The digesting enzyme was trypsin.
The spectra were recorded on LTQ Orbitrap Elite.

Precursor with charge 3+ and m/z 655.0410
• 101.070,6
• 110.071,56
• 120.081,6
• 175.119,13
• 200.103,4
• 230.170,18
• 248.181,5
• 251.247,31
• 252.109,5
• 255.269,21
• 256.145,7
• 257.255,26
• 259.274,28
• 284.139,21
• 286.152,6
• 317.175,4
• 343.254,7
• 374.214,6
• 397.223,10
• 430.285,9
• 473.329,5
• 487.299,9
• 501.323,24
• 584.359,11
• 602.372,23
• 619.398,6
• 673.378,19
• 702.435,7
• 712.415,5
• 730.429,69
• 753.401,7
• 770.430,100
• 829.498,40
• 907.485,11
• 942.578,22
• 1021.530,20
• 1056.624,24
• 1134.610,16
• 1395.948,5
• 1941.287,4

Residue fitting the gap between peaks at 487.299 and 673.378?
For a gap of 186.079, the match is tryptophan (W), with residue mass 186.079.

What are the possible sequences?
1) (tmt)-LSATQVLNHPWIAQR, confident, 99%

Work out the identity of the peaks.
{"101.07": "Q immonium", "110.07": "H immonium", "175.12": "y1", "200.10": "internal AQ", "230.17": "intact tag", "252.11": "internal NH", "256.15": "internal PW-CO", "284.14": "internal PW", "286.15": "y2-NH3", "343.25": "b1", "374.21": "y3", "397.22": "internal PWI", "430.29": "b2", "473.33": "a3", "487.30": "y4", "501.32": "b3", "584.36": "b4-H2O", "602.37": "b4", "673.38": "y5", "702.44": "a5", "712.42": "b5-H2O", "730.43": "b5", "753.40": "y6-NH3", "770.43": "y6", "829.50": "b6", "907.49": "y7", "942.58": "b7", "1021.53": "y8", "1056.62": "b8", "1134.61": "y9"}

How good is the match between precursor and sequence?
Calculation gives m/z 655.0407, hence an error of +0.5 ppm.

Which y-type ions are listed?
y1, y3, y4, y5, y6, y7, y8 and y9.

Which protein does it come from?
Ribosomal protein S6 kinase (MGAL_10B027742, A0A8B6C8G8), residues 661 to 675.